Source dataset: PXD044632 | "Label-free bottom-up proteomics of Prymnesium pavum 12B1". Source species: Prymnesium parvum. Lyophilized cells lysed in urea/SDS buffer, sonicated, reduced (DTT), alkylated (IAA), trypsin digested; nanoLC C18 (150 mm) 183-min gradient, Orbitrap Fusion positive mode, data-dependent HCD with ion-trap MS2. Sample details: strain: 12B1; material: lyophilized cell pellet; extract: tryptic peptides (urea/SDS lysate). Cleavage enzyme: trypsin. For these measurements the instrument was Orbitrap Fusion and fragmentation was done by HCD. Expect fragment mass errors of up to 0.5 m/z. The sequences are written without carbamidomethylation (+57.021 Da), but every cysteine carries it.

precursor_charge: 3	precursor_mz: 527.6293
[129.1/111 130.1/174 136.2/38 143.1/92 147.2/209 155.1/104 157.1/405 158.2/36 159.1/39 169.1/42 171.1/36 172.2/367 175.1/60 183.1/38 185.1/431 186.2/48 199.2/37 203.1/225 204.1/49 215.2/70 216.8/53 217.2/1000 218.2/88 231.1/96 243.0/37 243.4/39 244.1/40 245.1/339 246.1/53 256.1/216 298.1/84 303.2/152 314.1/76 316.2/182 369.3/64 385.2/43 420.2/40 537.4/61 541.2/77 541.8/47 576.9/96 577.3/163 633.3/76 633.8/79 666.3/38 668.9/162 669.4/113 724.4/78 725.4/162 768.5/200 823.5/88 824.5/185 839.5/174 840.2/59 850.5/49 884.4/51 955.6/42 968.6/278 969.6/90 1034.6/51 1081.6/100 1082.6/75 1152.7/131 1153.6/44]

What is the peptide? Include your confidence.
MLALALEAPRPDGVK (prob. 99%)

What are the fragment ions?
129.1 is y1-H2O+, 130.1 is y1-NH3+, 147.2 is y1+, 217.2 is a2+, 245.1 is b2+, 298.1 is b3-H2O+, 303.2 is y3+, 316.2 is b3+, 420.2 is y8++, 576.9 is y11++, 724.4 is b7-H2O+, 725.4 is y14++, 768.5 is y7+, 839.5 is y8+, 968.6 is y9+, 969.6 is y9+ M+1, 1081.6 is y10+, 1082.6 is y10+ M+1, 1152.7 is y11+, 1153.6 is y11+ M+1

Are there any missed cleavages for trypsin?
Count: 0.

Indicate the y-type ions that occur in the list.
y1, y3, y7, y8, y9, y10, y11 and y14.

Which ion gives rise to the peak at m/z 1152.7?
At m/z 1152.7 the ion is y11+, which denotes the last 11 residues (ALEAPRPDGVK), charge 1+.

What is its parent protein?
adenosylhomocysteine nucleosidase (AB1Y20_003143, A0AB34JDG5), residues 134 to 148.